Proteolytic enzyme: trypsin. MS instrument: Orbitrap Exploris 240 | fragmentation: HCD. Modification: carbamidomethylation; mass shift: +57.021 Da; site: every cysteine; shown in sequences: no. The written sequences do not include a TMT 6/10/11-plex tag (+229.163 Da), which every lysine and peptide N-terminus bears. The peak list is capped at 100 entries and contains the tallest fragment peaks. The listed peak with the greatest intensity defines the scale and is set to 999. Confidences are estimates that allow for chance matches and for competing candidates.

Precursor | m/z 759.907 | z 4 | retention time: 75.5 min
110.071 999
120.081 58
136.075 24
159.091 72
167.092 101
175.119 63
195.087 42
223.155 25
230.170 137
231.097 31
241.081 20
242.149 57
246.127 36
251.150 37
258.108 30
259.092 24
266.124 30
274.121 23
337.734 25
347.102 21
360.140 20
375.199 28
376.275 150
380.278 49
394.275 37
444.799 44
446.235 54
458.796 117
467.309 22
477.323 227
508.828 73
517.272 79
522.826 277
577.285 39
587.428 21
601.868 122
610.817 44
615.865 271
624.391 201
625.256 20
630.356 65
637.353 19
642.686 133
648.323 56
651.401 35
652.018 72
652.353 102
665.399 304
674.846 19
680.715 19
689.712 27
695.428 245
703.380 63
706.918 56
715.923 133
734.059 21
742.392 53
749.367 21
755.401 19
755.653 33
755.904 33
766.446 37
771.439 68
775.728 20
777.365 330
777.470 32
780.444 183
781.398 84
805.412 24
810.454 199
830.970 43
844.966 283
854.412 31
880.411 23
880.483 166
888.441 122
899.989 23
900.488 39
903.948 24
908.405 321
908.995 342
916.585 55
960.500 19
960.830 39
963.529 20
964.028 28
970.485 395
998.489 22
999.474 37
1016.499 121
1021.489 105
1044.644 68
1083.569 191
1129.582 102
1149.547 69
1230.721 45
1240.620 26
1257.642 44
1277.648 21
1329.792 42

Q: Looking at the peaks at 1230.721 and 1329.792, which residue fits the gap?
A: Difference 99.071, in line with valine (V) (residue mass 99.068).

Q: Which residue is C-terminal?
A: Lysine, i.e. K.

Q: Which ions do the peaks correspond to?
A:
110.07  imm H
120.08  imm F
159.09  imm W
167.09  int GH-CO
195.09  int GH
223.16  int HL-CO
230.17  intact tag
231.10  int TE
241.08  int EE-H2O
246.13  int LC-CO
251.15  int HL
258.11  int EQ
259.09  int EE
266.12  int AGH
274.12  int LC
337.73  b2^2+
347.10  int CDA
360.14  int TEE
376.28  y1
394.28  b3^2+
458.80  b4^2+
477.32  y2
522.83  b5^2+
587.43  b1
610.82  y8^2+
615.87  b6^2+
624.39  y3
652.02  b13^3+
652.35  b13^3+ isotope
665.40  b7^2+
674.85  y10^2+
689.71  b14^3+
695.43  y4
706.92  b8-H2O^2+
715.92  b8^2+
755.40  prec-H2O^4+
755.65  prec-NH3^4+
755.90  prec-NH3^4+ isotope
771.44  b9-H2O^2+
780.44  b9^2+
781.40  b16^3+
810.45  y5
844.97  b10^2+
854.41  y13^2+
880.48  b11^2+
899.99  b12-H2O^2+
900.49  b12-NH3^2+
903.95  y14^2+
909.00  b12^2+
916.59  b4
970.49  y6
1044.64  b5
1083.57  y7
1230.72  b6
1277.65  y9
1329.79  b7

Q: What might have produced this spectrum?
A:
  KSLEQWVTEEAGHLCDAFTK (0.99)

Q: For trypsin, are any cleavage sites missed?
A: After K1; 1 in total.

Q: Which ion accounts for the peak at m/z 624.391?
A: You are looking at y3 at m/z 624.391, which corresponds to the last 3 residues (FTK), charge 1+.